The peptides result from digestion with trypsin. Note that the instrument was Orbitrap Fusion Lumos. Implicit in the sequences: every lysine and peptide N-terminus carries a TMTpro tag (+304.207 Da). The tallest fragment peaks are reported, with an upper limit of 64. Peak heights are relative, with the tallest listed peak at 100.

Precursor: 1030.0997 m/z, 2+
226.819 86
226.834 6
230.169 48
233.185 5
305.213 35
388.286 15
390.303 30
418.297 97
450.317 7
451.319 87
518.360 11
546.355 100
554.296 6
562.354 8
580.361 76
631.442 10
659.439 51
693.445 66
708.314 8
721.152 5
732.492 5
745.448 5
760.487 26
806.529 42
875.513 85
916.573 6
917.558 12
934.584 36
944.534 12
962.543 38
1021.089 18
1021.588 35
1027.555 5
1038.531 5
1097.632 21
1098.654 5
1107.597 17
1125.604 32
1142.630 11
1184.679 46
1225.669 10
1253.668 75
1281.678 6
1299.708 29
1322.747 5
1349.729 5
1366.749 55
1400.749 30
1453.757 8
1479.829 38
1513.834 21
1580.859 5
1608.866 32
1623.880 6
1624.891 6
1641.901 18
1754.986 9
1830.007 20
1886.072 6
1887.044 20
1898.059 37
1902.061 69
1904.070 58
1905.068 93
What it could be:
  LQLTDSYQLLEK | 99%
Modifications: only the fixed ones; Monoisotopic mass: 2058.1858 Da; Mass error: -0.5 ppm; Measured neutral mass: 2058.185 Da; Order taken from the database: none
Labelled peaks:
305.21 → cleaved tag
390.30 → a(1)
418.30 → b(1)
451.32 → y(1)
518.36 → a(2)
546.36 → b(2)
562.35 → y(2)-H2O
580.36 → y(2)
631.44 → a(3)
659.44 → b(3)
693.45 → y(3)
732.49 → a(4)
760.49 → b(4)
806.53 → y(4)
875.51 → b(5)
916.57 → y(5)-H2O
917.56 → y(5)-NH3
934.58 → y(5)
944.53 → b(6)-H2O
962.54 → b(6)
1021.09 → precursor-H2O++
1021.59 → precursor-NH3++
1107.60 → b(7)-H2O
1125.60 → b(7)
1184.68 → y(7)
1225.67 → a(8)
1253.67 → b(8)
1299.71 → y(8)
1349.73 → b(9)-NH3
1366.75 → b(9)
1400.75 → y(9)
1479.83 → b(10)
1513.83 → y(10)
1608.87 → b(11)
1623.88 → y(11)-H2O
1624.89 → y(11)-H2O iso1
1641.90 → y(11)